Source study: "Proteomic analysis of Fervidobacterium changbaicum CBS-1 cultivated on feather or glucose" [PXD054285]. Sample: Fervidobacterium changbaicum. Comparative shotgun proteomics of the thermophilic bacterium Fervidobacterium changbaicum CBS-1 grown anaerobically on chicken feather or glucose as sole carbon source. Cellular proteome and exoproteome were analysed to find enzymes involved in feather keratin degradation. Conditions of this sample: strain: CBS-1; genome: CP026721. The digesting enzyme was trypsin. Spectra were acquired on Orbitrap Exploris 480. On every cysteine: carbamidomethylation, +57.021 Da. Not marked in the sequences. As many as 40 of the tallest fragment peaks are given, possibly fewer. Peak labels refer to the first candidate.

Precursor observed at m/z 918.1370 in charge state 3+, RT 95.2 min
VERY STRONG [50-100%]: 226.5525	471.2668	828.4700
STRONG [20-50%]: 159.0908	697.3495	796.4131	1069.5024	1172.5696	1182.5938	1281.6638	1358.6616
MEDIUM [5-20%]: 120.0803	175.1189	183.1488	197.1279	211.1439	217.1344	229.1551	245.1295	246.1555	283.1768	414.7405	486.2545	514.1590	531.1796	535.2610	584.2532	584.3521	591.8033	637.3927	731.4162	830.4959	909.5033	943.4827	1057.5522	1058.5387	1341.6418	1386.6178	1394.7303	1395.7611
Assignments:
175.1189  y1
246.1555  y2
471.2668  y4
584.3521  y5
731.4162  y6
828.4700  y7
414.7405  y7²⁺
1057.5522  y9
1172.5696  y10
1358.6616  y11
486.2545  b5
1069.5024  b11
535.2610  b11²⁺
1182.5938  b12
591.8033  b12²⁺
1281.6638  b13
1394.7303  b14
183.1488  int. LP-CO
211.1439  int. LP
217.1344  int. PF-CO
245.1295  int. PF
283.1768  int. PGK
531.1796  int. WDND
120.0803  F immonium
159.0908  W immonium
Candidates: {"VGSLEPGKDADIVIWDNDPFLPQAR": "99%"}
Monoisotopic mass: 2751.3868 Da; Mass error: +0.9 ppm; Bond coverage: 13 of 24; Organism: Fervidobacterium changbaicum; Stretches of unproven order: V1-E5, P6-D11, N17-D18, P22-Q23